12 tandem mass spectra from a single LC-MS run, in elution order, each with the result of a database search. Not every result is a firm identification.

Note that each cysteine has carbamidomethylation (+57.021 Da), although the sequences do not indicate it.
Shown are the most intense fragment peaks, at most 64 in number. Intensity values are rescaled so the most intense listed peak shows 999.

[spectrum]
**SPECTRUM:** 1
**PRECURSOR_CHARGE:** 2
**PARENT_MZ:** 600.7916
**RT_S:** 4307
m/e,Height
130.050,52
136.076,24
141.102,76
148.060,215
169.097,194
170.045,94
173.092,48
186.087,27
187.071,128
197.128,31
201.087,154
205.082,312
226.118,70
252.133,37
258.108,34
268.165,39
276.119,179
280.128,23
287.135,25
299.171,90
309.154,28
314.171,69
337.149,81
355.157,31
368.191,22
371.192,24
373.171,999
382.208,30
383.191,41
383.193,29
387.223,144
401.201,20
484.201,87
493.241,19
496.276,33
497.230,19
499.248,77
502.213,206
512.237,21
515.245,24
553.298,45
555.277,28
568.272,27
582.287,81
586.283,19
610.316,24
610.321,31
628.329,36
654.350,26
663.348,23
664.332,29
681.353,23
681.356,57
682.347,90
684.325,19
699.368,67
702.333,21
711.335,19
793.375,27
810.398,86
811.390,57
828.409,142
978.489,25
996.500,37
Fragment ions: 130.050 is y1-H2O+, 141.102 is int. PA-CO, 148.060 is y1+, 169.097 is int. PA, 173.092 is a2+, 186.087 is int. GQ, 187.071 is y2-H2O+, 201.087 is b2+, 205.082 is y2+, 226.118 is int. PAG, 258.108 is y3-H2O+, 276.119 is y3+, 287.135 is int. GQT, 299.171 is int. IGQ, 314.171 is b3+, 355.157 is y4-H2O+, 371.192 is b4+, 373.171 is y4+, 484.201 is y5-H2O+, 499.248 is b5+, 502.213 is y5+, 582.287 is b6-H2O+, 681.356 is b7-H2O+, 684.325 is y7-H2O+, 699.368 is b7+, 702.333 is y7+, 810.398 is b8-H2O+, 811.390 is b8-NH3+, 828.409 is b8+, 978.489 is b10-H2O+, 996.500 is b10+
Peptide: AEIGQTVEPAGE [99%]
Chemical formula: C50H81N13O21; Explained intensity: 75%; Bonds covered: 9 of 11; Protein match: Pyrophosphate--fructose 6-phosphate 1-phosphotransferase (pfp, A0A857A9N8); Observed mass: 1199.569 Da

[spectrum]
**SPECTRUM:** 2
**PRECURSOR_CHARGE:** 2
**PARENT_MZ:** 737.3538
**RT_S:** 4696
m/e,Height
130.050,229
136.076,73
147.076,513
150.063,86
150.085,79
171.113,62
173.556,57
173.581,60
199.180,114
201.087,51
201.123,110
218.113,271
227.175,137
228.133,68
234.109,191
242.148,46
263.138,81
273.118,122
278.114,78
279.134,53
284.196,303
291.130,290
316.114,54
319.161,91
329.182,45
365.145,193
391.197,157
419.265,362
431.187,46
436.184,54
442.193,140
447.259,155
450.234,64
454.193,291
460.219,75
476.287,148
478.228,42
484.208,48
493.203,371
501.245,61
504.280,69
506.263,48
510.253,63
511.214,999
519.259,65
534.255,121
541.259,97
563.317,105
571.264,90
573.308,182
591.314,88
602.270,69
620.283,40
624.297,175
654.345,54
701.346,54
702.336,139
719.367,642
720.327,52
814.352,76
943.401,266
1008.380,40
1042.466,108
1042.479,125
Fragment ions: 130.050 is y1-NH3+, 147.076 is y1+, 201.087 is y2-NH3+, 201.123 is a2+, 218.113 is y2+, 319.161 is y3+, 484.208 is b5-H2O+, 814.352 is b9+, 943.401 is b10+, 1042.466 is b11+
Peptide: EVGTDPASGEVITAQ [85%]
Chemical formula: C61H100N16O26; Explained intensity: 19%; Bonds covered: 6 of 14; Protein match: DNA topoisomerase 1 (topA, A0A0V8RZH2); Observed mass: 1472.693 Da

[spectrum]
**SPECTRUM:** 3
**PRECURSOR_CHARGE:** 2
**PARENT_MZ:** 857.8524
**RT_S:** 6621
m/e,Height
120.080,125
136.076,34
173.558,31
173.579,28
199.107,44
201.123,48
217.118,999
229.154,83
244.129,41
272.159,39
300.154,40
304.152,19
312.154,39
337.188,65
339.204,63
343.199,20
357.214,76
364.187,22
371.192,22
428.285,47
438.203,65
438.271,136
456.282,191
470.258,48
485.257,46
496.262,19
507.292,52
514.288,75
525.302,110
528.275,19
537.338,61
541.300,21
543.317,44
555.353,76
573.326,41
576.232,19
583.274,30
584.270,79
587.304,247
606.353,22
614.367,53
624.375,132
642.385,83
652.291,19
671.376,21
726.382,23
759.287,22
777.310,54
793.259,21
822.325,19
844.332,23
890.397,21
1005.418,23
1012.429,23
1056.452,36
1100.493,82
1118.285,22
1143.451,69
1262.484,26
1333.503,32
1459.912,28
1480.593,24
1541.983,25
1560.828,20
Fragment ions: 120.080 is imm(F), 199.107 is y2-H2O+, 217.118 is y2+, 244.129 is a3+, 364.187 is y3+, 584.270 is b7-CH4SO+, 759.287 is b8-H2O+, 777.310 is b8+, 890.397 is b9+, 1005.418 is b10+, 1056.452 is b11-CH4SO+, 1262.484 is b12-H2O+, 1333.503 is b13-H2O+, 1480.593 is b14-H2O+
Peptide: AAEGTAM[Oxidation]ELDDCAFPT [85%]
Chemical formula: C70H107N17O29S2; Explained intensity: 37%; Bonds covered: 5 of 15; Observed mass: 1713.690 Da

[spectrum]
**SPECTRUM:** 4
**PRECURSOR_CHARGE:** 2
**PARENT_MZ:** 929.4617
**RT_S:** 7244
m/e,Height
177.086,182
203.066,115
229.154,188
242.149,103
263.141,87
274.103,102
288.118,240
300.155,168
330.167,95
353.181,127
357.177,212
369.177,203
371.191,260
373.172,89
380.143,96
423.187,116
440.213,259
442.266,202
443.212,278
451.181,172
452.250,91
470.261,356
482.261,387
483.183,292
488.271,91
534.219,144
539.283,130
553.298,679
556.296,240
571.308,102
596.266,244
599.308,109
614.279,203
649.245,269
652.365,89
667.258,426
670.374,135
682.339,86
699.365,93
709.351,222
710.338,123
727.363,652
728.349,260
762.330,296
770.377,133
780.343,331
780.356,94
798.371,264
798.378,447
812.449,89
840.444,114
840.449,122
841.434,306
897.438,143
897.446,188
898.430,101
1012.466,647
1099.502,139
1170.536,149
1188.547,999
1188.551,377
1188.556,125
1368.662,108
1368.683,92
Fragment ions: 177.086 is y2+, 274.103 is y3-H2O+, 300.155 is b3+, 353.181 is b4-H2O+, 371.191 is b4+, 373.172 is y4-H2O+, 442.266 is a5+, 452.250 is b5-H2O+, 470.261 is b5+, 539.283 is b6-H2O+, 652.365 is b7-H2O+, 670.374 is b7+, 1170.536 is y15-H2O+, 1188.551 is y15+, 1368.683 is b17+
Peptide: EGIAVSLPSAGGASGGGVVDSA [90%]
Chemical formula: C77H128N22O31; Explained intensity: 18%; Bonds covered: 6 of 21; Observed mass: 1856.909 Da

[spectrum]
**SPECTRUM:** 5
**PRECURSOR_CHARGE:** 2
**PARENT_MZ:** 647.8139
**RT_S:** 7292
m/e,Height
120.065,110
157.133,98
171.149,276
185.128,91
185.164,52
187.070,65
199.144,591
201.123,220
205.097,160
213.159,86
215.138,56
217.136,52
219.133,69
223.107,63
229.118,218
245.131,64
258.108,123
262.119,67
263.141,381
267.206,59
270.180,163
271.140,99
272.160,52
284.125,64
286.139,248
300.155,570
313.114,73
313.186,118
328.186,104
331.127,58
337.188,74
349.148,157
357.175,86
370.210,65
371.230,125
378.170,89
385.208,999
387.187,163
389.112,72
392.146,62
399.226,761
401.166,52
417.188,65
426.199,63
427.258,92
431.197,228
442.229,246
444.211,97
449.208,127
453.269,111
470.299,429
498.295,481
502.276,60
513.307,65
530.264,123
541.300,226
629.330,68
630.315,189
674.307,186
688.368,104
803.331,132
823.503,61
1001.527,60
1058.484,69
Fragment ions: 120.065 is y1+, 157.133 is a2+, 185.128 is b2+, 201.123 is y2-H2O+, 219.133 is y2+, 313.186 is b3+, 442.229 is b4+, 541.300 is b5+, 688.368 is b6+, 1058.484 is b10-H2O+
Peptide: AIQEVFEDGSVT [90%]
Chemical formula: C56H87N13O22; Explained intensity: 13%; Bonds covered: 7 of 11; Protein match: Ribose-phosphate pyrophosphokinase (prs, A0A0V8RSJ5); Observed mass: 1293.613 Da

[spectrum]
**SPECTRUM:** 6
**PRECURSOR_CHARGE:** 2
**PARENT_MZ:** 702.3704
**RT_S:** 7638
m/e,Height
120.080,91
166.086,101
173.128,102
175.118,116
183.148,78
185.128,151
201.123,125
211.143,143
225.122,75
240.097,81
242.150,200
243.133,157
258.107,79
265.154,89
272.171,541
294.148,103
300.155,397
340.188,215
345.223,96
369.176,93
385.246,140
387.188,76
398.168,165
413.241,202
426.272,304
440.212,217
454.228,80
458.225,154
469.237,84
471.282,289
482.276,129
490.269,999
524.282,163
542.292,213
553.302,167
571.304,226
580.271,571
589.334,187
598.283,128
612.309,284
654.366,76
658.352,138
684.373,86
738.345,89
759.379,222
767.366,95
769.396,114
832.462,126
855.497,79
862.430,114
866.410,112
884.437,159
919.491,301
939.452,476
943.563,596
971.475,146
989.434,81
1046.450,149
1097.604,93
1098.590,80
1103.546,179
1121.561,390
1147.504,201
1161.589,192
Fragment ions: 225.122 is b2-NH3+, 242.150 is b2+, 294.148 is y2+, 426.272 is y4-CH4SO+, 490.269 is y4+, 524.282 is y10++, 589.334 is y5+, 832.462 is y8+, 855.497 is y9-CH4SO+, 919.491 is y9+, 1161.589 is y11+
Peptide: IQNQSSGVVPVM[Oxidation]K with an M+1 precursor [98%]
Chemical formula: C59H103N17O20S; Explained intensity: 23%; Bonds covered: 7 of 12; Observed mass: 1402.726 Da (M+1 peak)

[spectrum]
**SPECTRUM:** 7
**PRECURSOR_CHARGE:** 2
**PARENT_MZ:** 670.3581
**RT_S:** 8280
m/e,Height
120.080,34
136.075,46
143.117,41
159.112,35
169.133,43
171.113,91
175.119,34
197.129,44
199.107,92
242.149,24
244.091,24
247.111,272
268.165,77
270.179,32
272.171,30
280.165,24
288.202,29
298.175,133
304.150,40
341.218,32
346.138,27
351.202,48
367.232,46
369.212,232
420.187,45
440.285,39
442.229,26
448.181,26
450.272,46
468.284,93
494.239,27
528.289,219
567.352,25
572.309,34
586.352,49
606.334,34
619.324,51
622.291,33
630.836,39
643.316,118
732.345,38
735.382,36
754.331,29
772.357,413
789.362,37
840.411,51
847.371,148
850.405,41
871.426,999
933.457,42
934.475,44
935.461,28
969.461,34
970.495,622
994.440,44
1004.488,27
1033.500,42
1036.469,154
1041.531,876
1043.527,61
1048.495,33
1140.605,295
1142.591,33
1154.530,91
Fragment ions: 169.133 is int. PV-CO, 171.113 is a2+, 175.119 is y1+, 197.129 is int. PV, 199.107 is b2+, 268.165 is int. PVA, 270.179 is a3+, 272.171 is y2+, 280.165 is b3-H2O+, 298.175 is b3+, 341.218 is a4+, 351.202 is b4-H2O+, 367.232 is int. PVAV, 369.212 is b4+, 440.285 is a5+, 450.272 is b5-H2O+, 468.284 is b5+, 528.289 is y5+, 567.352 is b6+, 619.324 is y12++, 643.316 is y6+, 772.357 is y7+, 871.426 is y8+, 970.495 is y9+, 1041.531 is y10+, 1140.605 is y11+
Peptide: TPVAVVEDGQAPR with an M+1 precursor [99%]
Chemical formula: C57H95N17O20; Explained intensity: 71%; Bonds covered: 10 of 12; Protein match: Uncharacterized protein (APY09_09320, A0A0V8RQC5); Observed mass: 1338.702 Da (M+1 peak)

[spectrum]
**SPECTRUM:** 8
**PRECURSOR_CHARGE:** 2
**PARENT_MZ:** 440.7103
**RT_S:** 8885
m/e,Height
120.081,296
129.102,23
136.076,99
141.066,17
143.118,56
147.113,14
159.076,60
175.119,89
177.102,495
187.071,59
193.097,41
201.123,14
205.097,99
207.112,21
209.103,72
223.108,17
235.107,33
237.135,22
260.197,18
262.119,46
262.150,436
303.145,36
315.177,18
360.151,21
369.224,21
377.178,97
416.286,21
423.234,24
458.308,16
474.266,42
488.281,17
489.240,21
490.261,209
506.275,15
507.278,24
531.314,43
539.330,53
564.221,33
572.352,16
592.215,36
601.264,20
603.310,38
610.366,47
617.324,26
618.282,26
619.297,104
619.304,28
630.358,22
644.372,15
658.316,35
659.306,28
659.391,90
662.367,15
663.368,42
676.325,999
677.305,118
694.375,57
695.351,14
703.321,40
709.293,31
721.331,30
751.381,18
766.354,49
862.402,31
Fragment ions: 120.081 is imm(F), 159.076 is int. GE-CO, 175.119 is y1+, 177.102 is a2+, 187.071 is int. GE, 205.097 is b2+, 262.119 is b3+, 262.150 is y2+, 360.151 is y3-NH3+, 377.178 is y3+, 490.261 is y4+, 601.264 is b6-H2O+, 619.304 is y5+, 658.316 is y6-H2O+, 676.325 is y6+
Peptide: GFGEIDSR [99%]
Chemical formula: C37H57N11O14; Explained intensity: 63%; Bonds covered: 6 of 7; Protein match: Large ribosomal subunit protein uL3 (rplC, A0A0V8RY32); Observed mass: 879.406 Da

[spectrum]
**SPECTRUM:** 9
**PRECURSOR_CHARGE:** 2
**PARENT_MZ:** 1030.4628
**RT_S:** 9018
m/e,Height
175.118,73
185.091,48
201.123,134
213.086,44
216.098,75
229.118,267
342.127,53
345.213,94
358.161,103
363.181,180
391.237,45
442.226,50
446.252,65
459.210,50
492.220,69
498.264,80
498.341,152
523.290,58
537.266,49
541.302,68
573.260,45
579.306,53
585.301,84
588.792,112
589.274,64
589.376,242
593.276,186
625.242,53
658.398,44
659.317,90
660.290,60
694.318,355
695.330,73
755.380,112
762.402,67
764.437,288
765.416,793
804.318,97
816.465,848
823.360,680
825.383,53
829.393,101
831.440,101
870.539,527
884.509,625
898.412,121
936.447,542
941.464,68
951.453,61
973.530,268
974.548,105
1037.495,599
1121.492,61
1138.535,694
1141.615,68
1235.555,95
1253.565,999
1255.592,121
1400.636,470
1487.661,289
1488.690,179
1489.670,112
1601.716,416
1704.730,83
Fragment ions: 175.118 is y1+, 201.123 is a2+, 216.098 is int. TN, 229.118 is b2+, 358.161 is b3+, 363.181 is y3+, 459.210 is b4+, 492.220 is y4+, 573.260 is b5+, 593.276 is y5+, 660.290 is b6+, 694.318 is y6+, 823.360 is y7+, 936.447 is y8+, 1037.495 is y9+, 1138.535 is y10+, 1235.555 is y11-H2O+, 1253.565 is y11+, 1400.636 is y12+, 1487.661 is y13+, 1601.716 is y14+
Peptide: VEETNSFDTTLETTEGMR [99%]
Chemical formula: C84H134N22O36S; Explained intensity: 50%; Bonds covered: 15 of 17; Observed mass: 2058.911 Da

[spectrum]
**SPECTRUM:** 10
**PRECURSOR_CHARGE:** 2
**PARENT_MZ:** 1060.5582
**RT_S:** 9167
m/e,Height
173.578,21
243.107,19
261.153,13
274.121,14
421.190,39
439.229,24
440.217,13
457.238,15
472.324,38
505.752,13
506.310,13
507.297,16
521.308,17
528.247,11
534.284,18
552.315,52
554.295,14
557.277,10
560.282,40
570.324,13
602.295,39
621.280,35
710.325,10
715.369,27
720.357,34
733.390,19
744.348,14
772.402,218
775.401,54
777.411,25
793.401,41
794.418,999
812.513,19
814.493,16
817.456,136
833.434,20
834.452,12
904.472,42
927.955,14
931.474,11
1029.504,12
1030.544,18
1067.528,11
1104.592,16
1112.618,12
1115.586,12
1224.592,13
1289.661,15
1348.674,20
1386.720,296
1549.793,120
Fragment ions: 243.107 is b3+, 439.229 is b5-H2O+, 440.217 is b5-NH3+, 457.238 is b5+, 552.315 is b6-H2O+, 554.295 is int. PGQTVA, 570.324 is b6+, 621.280 is y7+, 715.369 is b7-H2O+, 720.357 is y8+, 733.390 is b7+, 775.401 is y16++, 833.434 is y9+, 904.472 is y10+, 1104.592 is y12+, 1289.661 is y14+, 1386.720 is y15+, 1549.793 is y16+
Peptide: GANLTIYPGQTVAIVGESGSGK with an M+1 precursor [90%]
Chemical formula: C92H151N25O32; Explained intensity: 30%; Bonds covered: 10 of 21; Observed mass: 2119.102 Da (M+1 peak)

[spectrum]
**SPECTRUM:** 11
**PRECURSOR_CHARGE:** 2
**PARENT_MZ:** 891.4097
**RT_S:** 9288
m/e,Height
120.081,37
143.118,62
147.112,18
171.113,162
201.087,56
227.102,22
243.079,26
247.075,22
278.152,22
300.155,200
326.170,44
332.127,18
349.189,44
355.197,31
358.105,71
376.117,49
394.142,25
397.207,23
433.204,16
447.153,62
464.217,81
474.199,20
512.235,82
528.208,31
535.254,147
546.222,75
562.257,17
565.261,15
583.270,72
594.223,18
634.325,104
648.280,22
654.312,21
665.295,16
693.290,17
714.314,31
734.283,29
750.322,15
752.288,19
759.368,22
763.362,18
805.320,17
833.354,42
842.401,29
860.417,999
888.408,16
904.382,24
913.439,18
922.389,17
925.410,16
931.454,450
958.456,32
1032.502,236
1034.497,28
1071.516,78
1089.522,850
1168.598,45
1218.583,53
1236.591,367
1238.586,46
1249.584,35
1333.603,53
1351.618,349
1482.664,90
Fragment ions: 120.081 is imm(F), 143.118 is a2+, 147.112 is y1+, 171.113 is b2+, 201.087 is int. AE, 227.102 is int. PE, 247.075 is int. MD, 278.152 is y2+, 300.155 is b3+, 326.170 is int. PEV, 332.127 is int. AEM, 349.189 is y3+, 358.105 is int. EMD-H2O, 376.117 is int. EMD, 394.142 is int. MDF, 397.207 is int. APEV, 447.153 is int. AEMD, 464.217 is y4+, 512.235 is int. PEVAD, 528.208 is b5-H2O+, 535.254 is y5+, 546.222 is b5+, 583.270 is int. PEVADA, 634.325 is y6+, 665.295 is a6+, 693.290 is b6+, 763.362 is y7+, 833.354 is b8-H2O+, 842.401 is y8-H2O+, 860.417 is y8+, 904.382 is b9-H2O+, 913.439 is y9-H2O+, 922.389 is b9+, 931.454 is y9+, 1032.502 is y10+, 1071.516 is y11-H2O+, 1089.522 is y11+, 1218.583 is y12-H2O+, 1236.591 is y12+, 1333.603 is y13-H2O+, 1351.618 is y13+, 1482.664 is y14+
Peptide: VAEMDFGTAPEVADAMK [99%]
Chemical formula: C76H120N18O27S2; Explained intensity: 91%; Bonds covered: 15 of 16; Observed mass: 1780.805 Da

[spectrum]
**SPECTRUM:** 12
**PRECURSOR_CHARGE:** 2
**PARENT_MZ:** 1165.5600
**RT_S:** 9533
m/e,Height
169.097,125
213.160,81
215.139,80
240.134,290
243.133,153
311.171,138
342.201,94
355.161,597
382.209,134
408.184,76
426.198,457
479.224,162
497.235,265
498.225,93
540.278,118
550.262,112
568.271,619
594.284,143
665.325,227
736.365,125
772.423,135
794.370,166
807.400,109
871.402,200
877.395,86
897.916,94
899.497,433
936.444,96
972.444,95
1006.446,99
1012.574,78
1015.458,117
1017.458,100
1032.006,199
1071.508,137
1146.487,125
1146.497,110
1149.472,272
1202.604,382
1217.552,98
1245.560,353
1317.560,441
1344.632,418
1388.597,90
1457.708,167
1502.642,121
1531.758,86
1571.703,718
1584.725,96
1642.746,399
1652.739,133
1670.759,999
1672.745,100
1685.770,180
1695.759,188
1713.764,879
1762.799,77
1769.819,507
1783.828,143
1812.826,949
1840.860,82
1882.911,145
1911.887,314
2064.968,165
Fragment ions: 215.139 is b2+, 1012.574 is b10+, 1149.472 is y11+, 1317.560 is y13+, 1388.597 is y14+, 1502.642 is y15+, 1672.745 is y17+
Peptide: TILSELGLNAPAPTGEDSSDDAR with an M+1 precursor [80%]
Observed mass: 2329.105 Da (M+1 peak)

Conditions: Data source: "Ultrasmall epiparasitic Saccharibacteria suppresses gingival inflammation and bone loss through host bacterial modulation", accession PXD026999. The material is from Schaalia odontolytica. The study asks how association with the ultrasmall epibiont Saccharibacteria (TM7) changes its host bacterium Schaalia odontolytica XH001 and its ability to induce periodontal inflammation. Cell wall proteomes of XH001 cultures with and without the TM7 epibiont (5 biological replicates each) were compared by nanoLC-MS/MS. Digested with trypsin. Acquired on Orbitrap Fusion.